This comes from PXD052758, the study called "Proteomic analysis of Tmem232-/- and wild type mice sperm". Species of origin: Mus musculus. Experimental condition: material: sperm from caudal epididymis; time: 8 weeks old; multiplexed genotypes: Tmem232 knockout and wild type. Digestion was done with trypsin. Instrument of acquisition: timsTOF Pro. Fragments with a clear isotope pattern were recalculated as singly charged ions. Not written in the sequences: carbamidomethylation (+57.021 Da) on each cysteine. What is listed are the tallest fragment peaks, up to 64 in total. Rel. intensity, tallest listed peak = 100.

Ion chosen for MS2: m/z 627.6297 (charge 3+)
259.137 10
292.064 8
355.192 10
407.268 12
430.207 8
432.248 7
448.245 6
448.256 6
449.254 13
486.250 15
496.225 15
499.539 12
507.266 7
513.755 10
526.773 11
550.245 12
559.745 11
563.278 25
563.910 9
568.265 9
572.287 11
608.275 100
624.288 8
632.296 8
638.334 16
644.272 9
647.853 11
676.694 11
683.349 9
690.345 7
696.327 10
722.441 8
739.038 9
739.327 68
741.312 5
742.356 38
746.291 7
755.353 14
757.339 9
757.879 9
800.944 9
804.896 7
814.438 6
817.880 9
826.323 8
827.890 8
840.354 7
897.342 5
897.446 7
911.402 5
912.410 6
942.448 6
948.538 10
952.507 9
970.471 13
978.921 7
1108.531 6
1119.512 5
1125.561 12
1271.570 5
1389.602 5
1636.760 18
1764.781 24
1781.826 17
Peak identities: y2-NH3+ at 259.14 | internal-MLNA at 430.21 | y4+ at 448.26 | b10-NH3++ at 563.28 | y5+ at 608.28 | y6+ at 739.33 | y14-H2O++ at 817.88 | y7+ at 840.35 | y8+ at 911.40 | b8+ at 970.47 | b10-NH3+ at 1125.56 | y12-NH3+ at 1389.60 | y15-NH3+ at 1764.78 | y15+ at 1781.83
Candidates:
1. VEFVHMLNATMCATTR (0.90)
Elemental formula: C79H129N23O24S3 | Calculated monoisotopic mass: 1879.8743 Da | Precursor mass error: -3.7 ppm | Explained intensity: 39% | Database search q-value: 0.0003 | Organism: Mus musculus | Precursor neutral mass: 1879.867 Da | Stretches of unproven order: E2-N8, A13-R16